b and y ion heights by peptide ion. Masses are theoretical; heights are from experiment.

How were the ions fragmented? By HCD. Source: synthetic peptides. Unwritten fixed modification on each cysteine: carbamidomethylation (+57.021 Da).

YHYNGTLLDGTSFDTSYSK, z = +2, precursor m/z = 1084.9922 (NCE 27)
(234.145 1400) (y2)
(301.130 10000) (b2)
(397.208 1600) (y3)
(464.193 4700) (b3)
(484.240 1500) (y4)
(585.288 1700) (y5)
(635.257 800) (b5)
(700.315 800) (y6)
(736.305 900) (b6)
(847.383 800) (y7)
(849.389 1899) (b7)
(934.415 1100) (y8)
(962.473 2300) (b8)
(1003.461 3000) (y18^2+)
(1077.500 2500) (b9)
(1092.484 3701) (y10)
(1207.511 3101) (y11)
(1235.569 1100) (b11)
(1320.595 2800) (y12)
(1433.679 1500) (y13)
(1534.727 800) (y14)
(1584.697 600) (b14)
(1591.749 900) (y15)
(1705.792 1801) (y16)
(1868.855 2500) (y17)

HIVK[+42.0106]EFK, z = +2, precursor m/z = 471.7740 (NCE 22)
(147.113 1000) (y1)
(251.150 6001) (b2)
(294.181 3899) (y2)
(325.187 100) (b5^2+)
(350.219 500) (b3)
(423.224 200) (y3)
(520.324 400) (b4)
(593.329 900) (y4)
(649.367 4299) (b5)
(692.398 10000) (y5)
(796.435 1500) (b6)
(805.482 3799) (y6)

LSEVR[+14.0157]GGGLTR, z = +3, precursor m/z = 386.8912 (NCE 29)
(175.119 600) (y1)
(201.123 300) (b2)
(276.167 100) (y2)
(357.201 200) (b7^2+)
(365.720 200) (y7^2+)
(389.251 100) (y3)
(415.254 2800) (y8^2+)
(479.775 2700) (y9^2+)
(523.291 10000) (y10^2+)
(560.315 700) (y6)
(770.416 200) (b8)

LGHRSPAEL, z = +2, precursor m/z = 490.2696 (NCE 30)
(132.102 2000) (y1)
(171.113 300) (b2)
(261.145 500) (y2)
(276.156 300) (b5^2+)
(308.172 700) (b3)
(324.682 700) (b6^2+)
(360.201 3899) (b7^2+)
(405.217 4199) (y7^2+)
(424.722 10000) (b8^2+)
(429.234 500) (y4)
(433.728 3999) (y8^2+)
(464.273 800) (b4)
(516.266 300) (y5)
(551.305 1100) (b5)
(672.367 1000) (y6)
(719.395 2600) (b7)
(809.426 500) (y7)
(848.437 2600) (b8)
(866.448 1000) (y8)